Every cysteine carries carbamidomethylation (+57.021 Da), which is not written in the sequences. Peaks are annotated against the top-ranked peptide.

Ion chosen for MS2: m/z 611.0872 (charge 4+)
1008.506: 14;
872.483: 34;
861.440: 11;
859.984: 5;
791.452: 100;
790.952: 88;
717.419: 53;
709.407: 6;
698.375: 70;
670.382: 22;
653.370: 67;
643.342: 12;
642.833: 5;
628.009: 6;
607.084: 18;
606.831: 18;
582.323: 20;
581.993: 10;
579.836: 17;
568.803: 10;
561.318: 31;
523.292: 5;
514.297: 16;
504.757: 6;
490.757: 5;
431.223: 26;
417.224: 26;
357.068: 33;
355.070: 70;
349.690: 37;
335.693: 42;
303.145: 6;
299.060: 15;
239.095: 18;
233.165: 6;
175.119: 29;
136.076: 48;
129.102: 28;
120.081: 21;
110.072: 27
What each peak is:
y1: 175.12
y4: 514.30
y5: 643.34
y8++: 523.29
y9++: 579.84
y10++: 653.37
y11++: 717.42
y12++: 790.95
y13++: 872.48
y13+++: 581.99
b4: 561.32
b5: 698.38
b5++: 349.69
b6: 861.44
b6++: 431.22
b7: 1008.51
b7++: 504.76
b8++: 568.80
b2-NH3: 303.15
a5: 670.38
precursor-NH3++++: 606.83
imm H: 110.07
imm F: 120.08
imm Y: 136.08
y13+++ M+1: 582.32
precursor-NH3++++ M+1: 607.08
y12++ M+1: 791.45
Suggested sequence: YRLQHYFKFLFVREPLER (prob. 99%)
PTMs: none | Elemental formula: C118H173N31O26 | Theoretical neutral mass: 2440.3168 Da | Error: +1.2 ppm | Backbone bonds with an ion: 10 of 17 | Protein: Carbohydrate sulfotransferase 14 (CHST14, Q8NCH0) | Neutral mass: 2440.320 Da | Stretches of unproven order: Y1-Q4, F11-R13, P15-E17

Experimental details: Material from Homo sapiens was analysed. Cleaved with trypsin. The peptide ions were fragmented by HCD.